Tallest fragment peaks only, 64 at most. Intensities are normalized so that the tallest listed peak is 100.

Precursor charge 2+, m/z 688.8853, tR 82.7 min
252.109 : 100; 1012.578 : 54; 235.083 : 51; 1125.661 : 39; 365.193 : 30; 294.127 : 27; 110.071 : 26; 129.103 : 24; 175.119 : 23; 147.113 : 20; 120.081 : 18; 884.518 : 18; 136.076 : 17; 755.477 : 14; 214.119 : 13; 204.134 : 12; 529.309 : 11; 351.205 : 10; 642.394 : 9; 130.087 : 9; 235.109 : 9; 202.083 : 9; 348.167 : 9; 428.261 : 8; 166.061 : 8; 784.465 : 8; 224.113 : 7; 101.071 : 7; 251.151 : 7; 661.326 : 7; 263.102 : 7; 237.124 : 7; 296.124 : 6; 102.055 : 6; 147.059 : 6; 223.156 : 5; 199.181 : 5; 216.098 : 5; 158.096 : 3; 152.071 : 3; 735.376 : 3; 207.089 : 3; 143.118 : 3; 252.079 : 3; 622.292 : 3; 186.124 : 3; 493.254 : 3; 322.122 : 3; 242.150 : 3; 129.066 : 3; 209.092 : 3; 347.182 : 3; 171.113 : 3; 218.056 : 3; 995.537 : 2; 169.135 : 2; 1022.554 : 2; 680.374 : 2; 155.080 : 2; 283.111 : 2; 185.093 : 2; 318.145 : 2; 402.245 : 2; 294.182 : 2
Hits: {"NHIQELLTGPVR": 0.99}
Mass error: -0.8 ppm | Backbone bonds with an ion: 8 of 11 | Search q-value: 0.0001 | Species: Taeniopygia guttata | Measured neutral mass: 1375.756 Da
Ions assigned:
101.071: immonium Q
102.055: immonium E
110.071: immonium H
155.080: internal GP
175.119: y1
223.156: internal HI-CO
224.113: a2
235.083: b2-NH3
242.150: internal IQ
251.151: internal HI
252.109: b2
347.182: b3-H2O
348.167: b3-NH3
365.193: b3
428.261: y4
493.254: b4
529.309: y5
622.292: b5
642.394: y6
680.374: precursor-NH3++
735.376: b6
755.477: y7
884.518: y8
1012.578: y9
1125.661: y10

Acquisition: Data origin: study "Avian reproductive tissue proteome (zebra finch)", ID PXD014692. The sample comes from Taeniopygia guttata. For digestion, trypsin was used. Run on Q Exactive, fragmented with HCD.